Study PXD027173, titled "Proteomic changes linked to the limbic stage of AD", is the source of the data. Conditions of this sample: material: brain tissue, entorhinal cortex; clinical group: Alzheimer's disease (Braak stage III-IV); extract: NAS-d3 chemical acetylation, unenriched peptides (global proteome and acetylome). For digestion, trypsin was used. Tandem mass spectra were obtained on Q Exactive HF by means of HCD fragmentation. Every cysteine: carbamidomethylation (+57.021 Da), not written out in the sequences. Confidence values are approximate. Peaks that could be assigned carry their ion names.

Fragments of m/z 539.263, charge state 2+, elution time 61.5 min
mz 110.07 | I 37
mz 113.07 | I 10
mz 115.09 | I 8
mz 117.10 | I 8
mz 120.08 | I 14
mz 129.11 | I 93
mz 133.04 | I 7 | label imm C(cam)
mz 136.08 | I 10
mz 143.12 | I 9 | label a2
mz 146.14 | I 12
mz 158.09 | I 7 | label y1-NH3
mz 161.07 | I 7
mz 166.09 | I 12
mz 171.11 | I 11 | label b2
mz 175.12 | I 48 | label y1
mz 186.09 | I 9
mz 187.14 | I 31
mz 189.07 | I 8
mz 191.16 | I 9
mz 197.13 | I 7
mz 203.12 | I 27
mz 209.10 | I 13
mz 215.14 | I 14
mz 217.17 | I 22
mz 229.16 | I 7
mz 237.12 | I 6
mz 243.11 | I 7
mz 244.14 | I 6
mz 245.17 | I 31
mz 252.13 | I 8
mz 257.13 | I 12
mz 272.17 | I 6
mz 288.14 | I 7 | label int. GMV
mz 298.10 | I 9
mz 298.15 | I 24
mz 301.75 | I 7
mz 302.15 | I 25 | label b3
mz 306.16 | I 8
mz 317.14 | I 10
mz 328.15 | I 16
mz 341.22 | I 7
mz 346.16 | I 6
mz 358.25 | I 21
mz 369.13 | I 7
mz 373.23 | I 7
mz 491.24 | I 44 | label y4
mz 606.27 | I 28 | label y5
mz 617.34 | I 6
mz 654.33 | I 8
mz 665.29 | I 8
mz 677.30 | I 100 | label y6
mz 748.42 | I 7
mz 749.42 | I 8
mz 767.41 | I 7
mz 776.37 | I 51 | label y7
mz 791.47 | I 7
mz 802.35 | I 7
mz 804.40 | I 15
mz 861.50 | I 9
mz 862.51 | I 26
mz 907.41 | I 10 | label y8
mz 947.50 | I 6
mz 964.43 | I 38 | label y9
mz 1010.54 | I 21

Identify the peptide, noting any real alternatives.
LGMVADCGVR 99%

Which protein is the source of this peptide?
Succinate-semialdehyde dehydrogenase, mitochondrial (ALDH5A1, P51649), residues 87 to 96.

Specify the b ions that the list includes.
b2 and b3.